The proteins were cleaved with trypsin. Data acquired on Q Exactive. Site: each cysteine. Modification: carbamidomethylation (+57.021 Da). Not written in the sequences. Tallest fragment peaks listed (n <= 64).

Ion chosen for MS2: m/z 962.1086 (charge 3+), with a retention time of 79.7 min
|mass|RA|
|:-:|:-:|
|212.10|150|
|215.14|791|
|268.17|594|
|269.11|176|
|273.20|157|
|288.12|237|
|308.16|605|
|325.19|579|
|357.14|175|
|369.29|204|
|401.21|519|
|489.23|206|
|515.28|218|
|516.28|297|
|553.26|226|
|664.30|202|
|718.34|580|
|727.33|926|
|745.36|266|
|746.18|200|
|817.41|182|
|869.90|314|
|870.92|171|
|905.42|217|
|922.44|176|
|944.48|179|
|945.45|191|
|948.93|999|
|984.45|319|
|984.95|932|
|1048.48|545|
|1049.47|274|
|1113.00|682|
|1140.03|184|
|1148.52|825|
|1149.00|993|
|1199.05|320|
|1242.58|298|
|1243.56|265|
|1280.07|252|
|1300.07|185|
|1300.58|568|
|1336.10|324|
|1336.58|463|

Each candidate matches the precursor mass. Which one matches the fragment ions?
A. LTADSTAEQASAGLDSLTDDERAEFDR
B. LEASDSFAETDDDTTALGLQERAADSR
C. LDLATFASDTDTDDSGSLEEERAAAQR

The answer is A. Per candidate, the matched b and y ions number 13 for A, 2 for B and 1 for C.

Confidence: almost certain, 99%
Fragment assignments: b2 (215.14), b3-18 (268.17), internal-TAD (288.12), b4 (401.21), y12^2+ (727.33), y15^2+ (869.90), y16^2+ (905.42), y7 (922.44), y17^2+ (948.93), y18^2+ (984.45), y19^2+ (1048.48), y20^2+ (1113.00), y21^2+ (1148.52), y22^2+ (1199.05), y24^2+ (1300.07)